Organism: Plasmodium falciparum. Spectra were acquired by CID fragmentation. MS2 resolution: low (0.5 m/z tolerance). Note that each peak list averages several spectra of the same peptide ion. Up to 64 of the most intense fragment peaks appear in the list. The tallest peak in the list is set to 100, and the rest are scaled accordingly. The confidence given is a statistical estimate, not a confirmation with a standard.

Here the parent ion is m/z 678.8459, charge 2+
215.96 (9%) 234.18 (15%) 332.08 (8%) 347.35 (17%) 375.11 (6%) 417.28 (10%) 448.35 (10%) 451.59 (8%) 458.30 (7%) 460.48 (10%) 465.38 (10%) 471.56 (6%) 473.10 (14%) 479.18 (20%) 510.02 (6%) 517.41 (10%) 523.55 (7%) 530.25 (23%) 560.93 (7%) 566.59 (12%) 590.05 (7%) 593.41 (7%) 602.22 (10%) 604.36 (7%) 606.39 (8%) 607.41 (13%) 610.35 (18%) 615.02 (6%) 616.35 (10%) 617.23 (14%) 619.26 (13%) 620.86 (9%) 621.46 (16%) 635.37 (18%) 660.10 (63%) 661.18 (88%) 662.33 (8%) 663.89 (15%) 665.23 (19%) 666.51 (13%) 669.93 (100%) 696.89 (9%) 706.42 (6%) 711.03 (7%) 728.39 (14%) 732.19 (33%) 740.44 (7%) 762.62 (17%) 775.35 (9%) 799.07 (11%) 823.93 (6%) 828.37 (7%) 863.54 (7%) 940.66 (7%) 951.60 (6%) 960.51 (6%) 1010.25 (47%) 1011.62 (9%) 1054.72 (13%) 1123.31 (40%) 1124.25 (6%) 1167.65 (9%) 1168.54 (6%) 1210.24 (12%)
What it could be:
* [Acetyl]-M[Oxidation]LNLSS[Phospho]LLISK	95%
* [Acetyl]-M[Oxidation]LNLS[Phospho]SLLISK	5%
These differ only in where the modification sits.
Mods: acetylation on the N-terminus, oxidation on M1 and phosphorylation on S6
Formula: C56H102N13O21PS
Monoisotopic mass: 1355.6772 Da
Share of listed intensity explained: 33%
Bond coverage: 8 of 10
Stretches of unproven order: S6-L7, S10-K11
Matched peaks, taking the likeliest candidate: {"y2": 234.18, "y3": 347.35, "y4": 460.48, "y6": 740.44, "y8": 940.66, "y9": 1054.72, "y10": 1167.65, "b3": 417.28, "b4": 530.25, "b5": 617.23, "b8": 1010.25, "b9": 1123.31, "p-H2O(2+)": 669.93, "b9 13C": 1124.25, "y10 13C": 1168.54}